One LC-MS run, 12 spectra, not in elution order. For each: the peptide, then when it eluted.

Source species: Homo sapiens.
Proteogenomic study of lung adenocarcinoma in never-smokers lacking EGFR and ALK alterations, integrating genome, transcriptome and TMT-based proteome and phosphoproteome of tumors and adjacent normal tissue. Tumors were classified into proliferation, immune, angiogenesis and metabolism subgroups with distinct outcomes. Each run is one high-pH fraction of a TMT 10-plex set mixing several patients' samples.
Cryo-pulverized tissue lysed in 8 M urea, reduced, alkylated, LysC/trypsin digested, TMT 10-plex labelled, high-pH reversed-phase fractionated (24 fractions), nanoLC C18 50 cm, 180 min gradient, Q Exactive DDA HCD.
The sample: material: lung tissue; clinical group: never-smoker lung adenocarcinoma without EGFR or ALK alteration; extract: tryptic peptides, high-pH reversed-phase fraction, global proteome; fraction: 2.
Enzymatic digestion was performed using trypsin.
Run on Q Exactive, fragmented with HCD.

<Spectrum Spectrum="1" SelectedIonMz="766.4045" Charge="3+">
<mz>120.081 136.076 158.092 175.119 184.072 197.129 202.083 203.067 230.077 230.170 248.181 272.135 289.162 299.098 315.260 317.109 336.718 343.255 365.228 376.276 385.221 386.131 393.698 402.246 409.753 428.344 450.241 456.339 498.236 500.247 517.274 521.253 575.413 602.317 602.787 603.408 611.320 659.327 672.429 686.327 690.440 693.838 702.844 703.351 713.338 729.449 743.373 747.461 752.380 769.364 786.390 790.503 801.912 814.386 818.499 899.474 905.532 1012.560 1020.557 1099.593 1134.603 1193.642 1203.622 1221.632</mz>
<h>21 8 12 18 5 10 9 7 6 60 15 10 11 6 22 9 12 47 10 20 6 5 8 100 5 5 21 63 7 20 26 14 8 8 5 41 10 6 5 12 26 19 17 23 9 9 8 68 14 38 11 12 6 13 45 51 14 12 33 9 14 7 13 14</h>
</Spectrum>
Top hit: (tmt)-LLFSGASDNSIIM(ox)WDIGGR
Confidence: 90%
Peaks accounted for:
imm F	120.081
y1-NH3	158.092
y1	175.119
internal NS-H2O	184.072
internal NS	202.083
internal SD	203.067
internal DN	230.077
intact tag	230.170
y3-NH3	272.135
y3	289.162
internal SDN-H2O	299.098
a1	315.260
internal SDN	317.109
b1	343.255
y4-NH3	385.221
y4	402.246
a2	428.344
b2	456.339
y5-NH3	500.247
y5	517.274
a3	575.413
b3	603.408
b4-H2O	672.429
y6-NH3	686.327
b4	690.440
y6	703.351
b5-H2O	729.449
b5	747.461
y7-CH4SO	786.390
a6	790.503
b6	818.499
y8-CH4SO	899.474
b7	905.532
y9-CH4SO	1012.560
b8	1020.557
y10-CH4SO	1099.593
b9	1134.603
a10	1193.642
b10-H2O	1203.622
b10	1221.632
Eluted at 169.2 min

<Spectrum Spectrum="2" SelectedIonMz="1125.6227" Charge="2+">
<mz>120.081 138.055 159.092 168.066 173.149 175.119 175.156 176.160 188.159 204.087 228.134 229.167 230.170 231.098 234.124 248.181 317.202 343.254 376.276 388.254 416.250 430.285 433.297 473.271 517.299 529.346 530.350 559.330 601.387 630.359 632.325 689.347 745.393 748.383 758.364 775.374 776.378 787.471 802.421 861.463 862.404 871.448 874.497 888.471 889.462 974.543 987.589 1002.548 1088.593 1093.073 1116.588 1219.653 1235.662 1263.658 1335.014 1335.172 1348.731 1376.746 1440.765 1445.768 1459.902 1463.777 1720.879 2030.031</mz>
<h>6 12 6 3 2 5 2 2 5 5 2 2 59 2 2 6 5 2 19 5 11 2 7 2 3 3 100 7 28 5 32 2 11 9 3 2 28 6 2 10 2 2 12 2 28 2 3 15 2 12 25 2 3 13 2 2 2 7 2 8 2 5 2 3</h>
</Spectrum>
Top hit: (tmt)-WTDGSIINFISWAPGK(tmt)
Confidence: 99%
Peaks accounted for:
imm F	120.081
imm W	159.092
internal IN	228.134
intact tag	230.170
y1	376.276
a1	388.254
b1	416.250
y2	433.297
b2	517.299
y3	530.350
y4	601.387
b3	632.325
b4	689.347
a5	748.383
b5-H2O	758.364
b5	776.378
y5	787.471
a6	861.463
b6-H2O	871.448
y6	874.497
b6	889.462
y7	987.589
b7	1002.548
a8	1088.593
b8	1116.588
a9	1235.662
b9	1263.658
b10	1376.746
b11-H2O	1445.768
b11	1463.777
b13	1720.879
Eluted at 179.8 min

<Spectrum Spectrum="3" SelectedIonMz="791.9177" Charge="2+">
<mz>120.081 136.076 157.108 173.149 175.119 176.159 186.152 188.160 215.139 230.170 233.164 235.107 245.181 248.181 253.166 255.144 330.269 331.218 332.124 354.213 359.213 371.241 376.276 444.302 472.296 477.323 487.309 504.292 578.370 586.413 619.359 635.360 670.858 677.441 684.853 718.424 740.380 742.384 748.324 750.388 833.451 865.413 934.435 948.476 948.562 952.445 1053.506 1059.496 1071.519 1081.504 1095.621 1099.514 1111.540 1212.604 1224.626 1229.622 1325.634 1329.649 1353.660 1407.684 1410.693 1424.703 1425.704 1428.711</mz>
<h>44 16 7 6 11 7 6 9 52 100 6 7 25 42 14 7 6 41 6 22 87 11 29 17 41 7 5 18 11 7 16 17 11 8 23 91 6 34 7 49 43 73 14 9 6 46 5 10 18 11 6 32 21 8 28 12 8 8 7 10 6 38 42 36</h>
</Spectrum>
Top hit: (tmt)-EIYDDSFIRPV
Confidence: 99%
Peaks accounted for:
imm F	120.081
imm Y	136.076
y2	215.139
intact tag	230.170
internal SF	235.107
a1	331.218
y3-NH3	354.213
b1	359.213
y3	371.241
a2	444.302
b2	472.296
internal SFIR	504.292
b3	635.360
b9^2	684.853
y6	718.424
b4	750.388
y7	833.451
b5	865.413
b6-H2O	934.435
y8	948.476
b6	952.445
a7	1071.519
b7-H2O	1081.504
b7	1099.514
y9	1111.540
b8	1212.604
y10	1224.626
Eluted at 155.5 min

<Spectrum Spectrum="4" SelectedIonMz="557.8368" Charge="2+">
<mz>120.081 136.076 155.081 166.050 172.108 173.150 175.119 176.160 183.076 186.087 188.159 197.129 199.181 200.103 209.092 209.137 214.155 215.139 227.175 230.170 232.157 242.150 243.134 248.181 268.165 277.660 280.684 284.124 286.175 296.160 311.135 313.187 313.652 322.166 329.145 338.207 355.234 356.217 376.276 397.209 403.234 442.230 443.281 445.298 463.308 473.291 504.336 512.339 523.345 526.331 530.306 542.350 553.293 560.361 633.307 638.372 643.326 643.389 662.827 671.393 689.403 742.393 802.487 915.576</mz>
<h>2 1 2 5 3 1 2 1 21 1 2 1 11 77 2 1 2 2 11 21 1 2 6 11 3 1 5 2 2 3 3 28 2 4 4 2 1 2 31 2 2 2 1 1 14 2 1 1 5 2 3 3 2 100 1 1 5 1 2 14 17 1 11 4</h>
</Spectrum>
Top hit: AQLLEPSK(tmt)
Confidence: 99%
Peaks accounted for:
a2	172.108
b2-NH3	183.076
internal LL-CO	199.181
b2	200.103
internal QL-CO	214.155
internal LE-CO	215.139
internal LL	227.175
intact tag	230.170
internal QL	242.150
internal LE	243.134
b3-NH3	296.160
b3	313.187
internal LLE-H2O	338.207
internal QLL	355.234
internal LLE	356.217
y1	376.276
y2-H2O	445.298
y2	463.308
y3-H2O	542.350
y3	560.361
y4-H2O	671.393
y4	689.403
y5	802.487
y6	915.576
Eluted at 101.4 min

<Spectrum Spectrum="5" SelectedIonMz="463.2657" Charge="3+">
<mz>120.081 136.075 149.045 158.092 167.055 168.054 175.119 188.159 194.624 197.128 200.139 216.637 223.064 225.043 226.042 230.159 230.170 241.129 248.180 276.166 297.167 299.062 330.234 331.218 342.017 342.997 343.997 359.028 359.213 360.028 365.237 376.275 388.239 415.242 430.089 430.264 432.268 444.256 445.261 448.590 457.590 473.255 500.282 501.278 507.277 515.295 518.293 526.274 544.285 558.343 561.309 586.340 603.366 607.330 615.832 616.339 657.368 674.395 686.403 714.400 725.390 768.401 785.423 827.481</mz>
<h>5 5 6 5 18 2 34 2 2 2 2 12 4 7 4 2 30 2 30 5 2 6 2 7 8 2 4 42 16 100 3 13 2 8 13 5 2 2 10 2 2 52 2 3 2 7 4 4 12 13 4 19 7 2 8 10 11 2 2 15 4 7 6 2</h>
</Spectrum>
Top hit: (tmt)-Q(deam)NLQLETRR
Confidence: 98%
Peaks accounted for:
y1-NH3	158.092
y1	175.119
y3^2	216.637
intact tag	230.170
y2	331.218
b1	359.213
y3-NH3	415.242
y3	432.268
a2	445.261
precursor-NH3^3	457.590
b2	473.255
internal LETR	500.282
y8^2	515.295
y4-NH3	544.285
a3	558.343
y4	561.309
b3	586.340
y5-NH3	657.368
y5	674.395
a4	686.403
b4	714.400
y6-NH3	785.423
b5	827.481
Eluted at 86.5 min

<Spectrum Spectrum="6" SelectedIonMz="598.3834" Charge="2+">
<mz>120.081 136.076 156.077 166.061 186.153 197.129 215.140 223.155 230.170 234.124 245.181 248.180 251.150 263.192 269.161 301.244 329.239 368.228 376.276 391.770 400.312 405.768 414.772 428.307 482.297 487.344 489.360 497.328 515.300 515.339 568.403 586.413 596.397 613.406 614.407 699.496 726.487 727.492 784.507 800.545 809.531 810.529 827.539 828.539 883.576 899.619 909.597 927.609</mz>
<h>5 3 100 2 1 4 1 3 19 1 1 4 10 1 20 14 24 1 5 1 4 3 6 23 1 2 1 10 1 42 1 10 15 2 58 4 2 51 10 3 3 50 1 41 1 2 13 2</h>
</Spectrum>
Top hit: (tmt)-VVSVLTVLH
Confidence: 99%
Peaks accounted for:
y1	156.077
internal LT-H2O	197.129
internal LT	215.140
intact tag	230.170
y2-H2O	251.150
y2	269.161
a1	301.244
b1	329.239
y3	368.228
a2	400.312
b2	428.307
a3	487.344
b3-H2O	497.328
b3	515.339
a4	586.413
b4-H2O	596.397
b4	614.407
a5	699.496
b5	727.492
a6	800.545
b6-H2O	810.529
b6	828.539
b7-H2O	909.597
b7	927.609
Eluted at 162.1 min

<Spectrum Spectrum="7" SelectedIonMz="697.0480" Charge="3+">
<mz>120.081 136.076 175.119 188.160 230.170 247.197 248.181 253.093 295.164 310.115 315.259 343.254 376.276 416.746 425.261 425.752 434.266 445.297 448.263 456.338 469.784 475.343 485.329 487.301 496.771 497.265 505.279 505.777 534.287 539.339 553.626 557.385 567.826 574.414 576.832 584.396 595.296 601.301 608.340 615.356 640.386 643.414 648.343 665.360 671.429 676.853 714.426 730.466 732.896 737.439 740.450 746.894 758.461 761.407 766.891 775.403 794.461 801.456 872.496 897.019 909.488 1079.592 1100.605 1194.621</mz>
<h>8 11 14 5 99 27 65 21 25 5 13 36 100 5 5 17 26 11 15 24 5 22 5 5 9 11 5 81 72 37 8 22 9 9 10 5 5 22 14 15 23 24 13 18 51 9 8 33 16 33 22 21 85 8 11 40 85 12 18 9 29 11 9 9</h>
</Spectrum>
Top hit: (tmt)-LLTNSHDGLDGPTYK(tmt)
Confidence: 99%
Peaks accounted for:
imm Y	136.076
intact tag	230.170
internal HD	253.093
internal HDG	310.115
a1	315.259
b1	343.254
y1	376.276
b6^2	448.263
b2	456.338
b7-H2O^2	496.771
b7-NH3^2	497.265
b7^2	505.777
b8^2	534.287
y2	539.339
b3	557.385
y3	640.386
b10^2	648.343
b4	671.429
b11^2	676.853
a5	730.466
y4	737.439
b5-H2O	740.450
b5	758.461
y5	794.461
y6	909.488
y8	1079.592
y9	1194.621
Eluted at 126.6 min

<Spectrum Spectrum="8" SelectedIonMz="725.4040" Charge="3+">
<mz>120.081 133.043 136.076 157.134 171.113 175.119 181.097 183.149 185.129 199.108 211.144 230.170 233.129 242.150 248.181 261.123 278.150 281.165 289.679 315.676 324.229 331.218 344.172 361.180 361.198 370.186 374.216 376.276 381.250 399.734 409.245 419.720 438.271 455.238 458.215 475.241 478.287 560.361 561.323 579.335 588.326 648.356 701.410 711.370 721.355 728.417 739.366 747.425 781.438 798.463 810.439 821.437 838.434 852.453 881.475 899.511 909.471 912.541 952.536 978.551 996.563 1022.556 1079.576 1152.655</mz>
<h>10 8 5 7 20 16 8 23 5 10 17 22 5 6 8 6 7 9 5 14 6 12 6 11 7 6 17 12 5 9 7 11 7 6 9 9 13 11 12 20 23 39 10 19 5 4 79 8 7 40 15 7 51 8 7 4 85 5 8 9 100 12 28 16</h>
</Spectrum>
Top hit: (tmt)-TFTC(cam)VAIGVPTPIINWR
Confidence: 99%
Peaks accounted for:
imm F	120.081
imm C(cam)	133.043
internal AI-CO	157.134
internal VA	171.113
y1	175.119
internal PT-H2O	181.097
internal PI-CO	183.149
internal AI	185.129
internal PT	199.108
internal PI	211.144
intact tag	230.170
internal AIG	242.150
internal PII	324.229
b1	331.218
y2-NH3	344.172
y2	361.198
y6^2	399.734
internal PTPI	409.245
internal PIIN	438.271
y3-NH3	458.215
y3	475.241
b2	478.287
b3-H2O	561.323
b3	579.335
y4	588.326
y5	701.410
a4	711.370
b4-H2O	721.355
b4	739.366
y6-NH3	781.438
y6	798.463
a5	810.439
b5	838.434
a6	881.475
y7	899.511
b6	909.471
y8-H2O	978.551
y8	996.563
b7	1022.556
b8	1079.576
y10	1152.655
Eluted at 173.3 min

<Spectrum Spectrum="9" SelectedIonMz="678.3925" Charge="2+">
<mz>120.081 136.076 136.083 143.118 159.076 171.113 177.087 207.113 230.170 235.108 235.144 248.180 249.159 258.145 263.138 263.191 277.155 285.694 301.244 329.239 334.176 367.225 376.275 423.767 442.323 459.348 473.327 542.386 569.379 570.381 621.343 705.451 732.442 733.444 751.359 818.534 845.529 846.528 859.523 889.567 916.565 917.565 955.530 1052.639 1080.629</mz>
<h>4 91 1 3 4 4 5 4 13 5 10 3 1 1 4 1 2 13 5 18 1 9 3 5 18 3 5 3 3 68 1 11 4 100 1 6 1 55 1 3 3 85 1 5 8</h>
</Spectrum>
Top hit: (tmt)-VIQYLAYVAS
Confidence: 99%
Peaks accounted for:
imm Y	136.076
internal VA-CO	143.118
y2-H2O	159.076
internal VA	171.113
y2	177.087
internal AY-CO	207.113
intact tag	230.170
internal AY	235.108
internal YV-CO	235.144
internal YL-CO	249.159
y3-H2O	258.145
internal YV	263.138
internal YL	277.155
a1	301.244
b1	329.239
internal AYV	334.176
b2	442.323
a3	542.386
b3	570.381
a4	705.451
b4	733.444
a5	818.534
b5	846.528
a6	889.567
b6	917.565
a7	1052.639
b7	1080.629
Eluted at 179.1 min

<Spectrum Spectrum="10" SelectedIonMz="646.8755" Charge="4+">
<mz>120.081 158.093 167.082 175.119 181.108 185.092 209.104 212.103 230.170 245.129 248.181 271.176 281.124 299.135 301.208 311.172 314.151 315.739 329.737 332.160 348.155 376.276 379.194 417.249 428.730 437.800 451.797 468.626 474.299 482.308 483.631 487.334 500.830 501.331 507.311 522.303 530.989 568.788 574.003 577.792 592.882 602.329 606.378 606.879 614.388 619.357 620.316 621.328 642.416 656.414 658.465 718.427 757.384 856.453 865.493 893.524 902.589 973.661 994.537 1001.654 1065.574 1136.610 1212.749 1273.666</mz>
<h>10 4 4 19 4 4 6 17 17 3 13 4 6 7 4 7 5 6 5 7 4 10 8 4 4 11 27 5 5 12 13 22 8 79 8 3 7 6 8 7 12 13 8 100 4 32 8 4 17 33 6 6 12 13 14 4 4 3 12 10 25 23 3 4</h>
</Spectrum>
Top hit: (tmt)-AK(tmt)PFVPNVHAAEFVPSFLR
Confidence: 99%
Peaks accounted for:
imm F	120.081
y1-NH3	158.093
internal PS-H2O	167.082
y1	175.119
internal HA-CO	181.108
internal PS	185.092
internal HA	209.104
internal PN	212.103
intact tag	230.170
internal PF	245.129
y2-NH3	271.176
b1	301.208
internal VPN	311.172
internal PSF-H2O	314.151
b2^2	329.737
internal PSF	332.160
internal AEF	348.155
b4^2	451.797
b9^3	483.631
b5^2	501.331
b10^3	507.311
y4	522.303
b11^3	530.989
b12^3	574.003
y5-NH3	602.329
b7^2	606.879
y5	619.357
b8^2	656.414
b2	658.465
y6	718.427
y7	865.493
b4	902.589
a5	973.661
y8	994.537
b5	1001.654
y9	1065.574
y10	1136.610
b7	1212.749
y11	1273.666
Eluted at 156.8 min

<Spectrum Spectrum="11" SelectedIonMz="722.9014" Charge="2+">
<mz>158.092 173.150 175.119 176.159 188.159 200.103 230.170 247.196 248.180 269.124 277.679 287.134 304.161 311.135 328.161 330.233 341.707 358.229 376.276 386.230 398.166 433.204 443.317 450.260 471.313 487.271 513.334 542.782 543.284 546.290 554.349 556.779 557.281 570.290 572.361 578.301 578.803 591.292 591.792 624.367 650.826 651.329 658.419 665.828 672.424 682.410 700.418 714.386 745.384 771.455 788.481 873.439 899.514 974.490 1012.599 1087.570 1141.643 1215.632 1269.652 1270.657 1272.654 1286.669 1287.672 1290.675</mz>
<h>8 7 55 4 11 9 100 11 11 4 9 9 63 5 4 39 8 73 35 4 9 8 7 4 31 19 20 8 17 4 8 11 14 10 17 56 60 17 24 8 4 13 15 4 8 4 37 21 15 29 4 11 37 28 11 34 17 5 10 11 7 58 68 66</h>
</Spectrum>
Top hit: (tmt)-QLTQAQLEER
Confidence: 99%
Peaks accounted for:
y1-NH3	158.092
y1	175.119
internal QA	200.103
intact tag	230.170
y2-NH3	287.134
y2	304.161
internal QAQ	328.161
a1	330.233
b1	358.229
y3	433.204
a2	443.317
b2	471.313
y4	546.290
b3-H2O	554.349
b3	572.361
a4	672.424
b4-H2O	682.410
b4	700.418
precursor-NH3^2	714.386
y6	745.384
b5	771.455
y7	873.439
b6	899.514
y8	974.490
b7	1012.599
y9	1087.570
b8	1141.643
Eluted at 101.6 min

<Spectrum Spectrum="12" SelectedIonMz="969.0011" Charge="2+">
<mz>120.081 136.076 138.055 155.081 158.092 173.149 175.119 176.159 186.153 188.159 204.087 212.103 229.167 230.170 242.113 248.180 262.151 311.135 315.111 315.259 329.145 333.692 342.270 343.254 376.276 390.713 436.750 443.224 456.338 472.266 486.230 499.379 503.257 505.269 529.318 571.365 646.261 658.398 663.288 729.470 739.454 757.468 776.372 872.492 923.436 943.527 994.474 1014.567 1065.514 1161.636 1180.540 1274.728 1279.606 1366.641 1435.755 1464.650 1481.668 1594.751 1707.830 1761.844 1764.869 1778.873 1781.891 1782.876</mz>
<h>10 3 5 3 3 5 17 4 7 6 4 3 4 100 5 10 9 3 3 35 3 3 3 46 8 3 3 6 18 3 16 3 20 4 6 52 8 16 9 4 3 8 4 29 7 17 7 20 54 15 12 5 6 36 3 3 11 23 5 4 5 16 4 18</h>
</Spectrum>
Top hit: (tmt)-ILDSVDAAFIC(cam)PGSSR
Confidence: 99%
Peaks accounted for:
imm F	120.081
internal PG	155.081
y1-NH3	158.092
y1	175.119
intact tag	230.170
internal PGS	242.113
y2	262.151
internal C(cam)PG	315.111
a1	315.259
internal PGSS	329.145
b1	343.254
b2	456.338
y5-NH3	486.230
y5	503.257
b3	571.365
y6-NH3	646.261
b4	658.398
y6	663.288
a5	729.470
b5-H2O	739.454
b5	757.468
y7	776.372
b6	872.492
y8	923.436
b7	943.527
y9	994.474
b8	1014.567
y10	1065.514
b9	1161.636
y11	1180.540
b10	1274.728
y12	1279.606
y13	1366.641
y14-NH3	1464.650
y14	1481.668
y15	1594.751
Eluted at 167.5 min